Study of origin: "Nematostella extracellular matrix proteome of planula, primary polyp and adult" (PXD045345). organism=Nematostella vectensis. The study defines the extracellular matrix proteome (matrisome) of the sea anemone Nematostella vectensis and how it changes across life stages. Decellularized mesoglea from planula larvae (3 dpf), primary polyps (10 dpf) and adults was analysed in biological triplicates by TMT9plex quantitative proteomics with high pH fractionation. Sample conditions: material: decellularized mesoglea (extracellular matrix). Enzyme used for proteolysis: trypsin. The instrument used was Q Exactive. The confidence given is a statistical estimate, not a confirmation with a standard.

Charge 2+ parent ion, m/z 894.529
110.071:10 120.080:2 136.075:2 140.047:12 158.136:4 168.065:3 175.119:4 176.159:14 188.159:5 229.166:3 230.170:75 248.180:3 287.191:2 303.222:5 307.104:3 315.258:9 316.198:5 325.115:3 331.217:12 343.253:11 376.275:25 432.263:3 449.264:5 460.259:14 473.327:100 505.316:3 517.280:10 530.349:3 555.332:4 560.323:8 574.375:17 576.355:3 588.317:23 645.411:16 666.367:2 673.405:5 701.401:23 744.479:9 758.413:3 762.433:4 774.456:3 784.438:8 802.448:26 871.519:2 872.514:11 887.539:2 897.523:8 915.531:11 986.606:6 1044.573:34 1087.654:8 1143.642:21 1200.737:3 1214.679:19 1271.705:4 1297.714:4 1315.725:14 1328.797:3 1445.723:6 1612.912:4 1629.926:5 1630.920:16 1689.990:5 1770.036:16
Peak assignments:
| m/z | ion |
|---|---|
| 230.170 | cleaved tag |
| 303.222 | a1+ |
| 331.217 | b1+ |
| 376.275 | y1+ |
| 432.263 | a2+ |
| 460.259 | b2+ |
| 473.327 | y2+ |
| 517.280 | b3+ |
| 560.323 | a4+ |
| 574.375 | y3+ |
| 588.317 | b4+ |
| 645.411 | y4+ |
| 673.405 | a5+ |
| 701.401 | b5+ |
| 744.479 | y5+ |
| 774.456 | a6+ |
| 784.438 | b6-H2O+ |
| 802.448 | b6+ |
| 887.539 | a7+ |
| 897.523 | b7-H2O+ |
| 915.531 | b7+ |
| 986.606 | y7+ |
| 1044.573 | b8+ |
| 1087.654 | y8+ |
| 1143.642 | b9+ |
| 1200.737 | y9+ |
| 1214.679 | b10+ |
| 1297.714 | b11-H2O+ |
| 1315.725 | b11+ |
| 1328.797 | y11+ |
Matches:
1) (tmt)-TEGALTIEVATPK(tmt), probability 99%
Elemental formula: C74[13C]8H140N16[15N]2O25; Calculated mass: 1787.0446 Da; Bond coverage: 12 of 12; Species: Nematostella vectensis; Observed mass: 1787.043 Da; Stretches of unproven order: none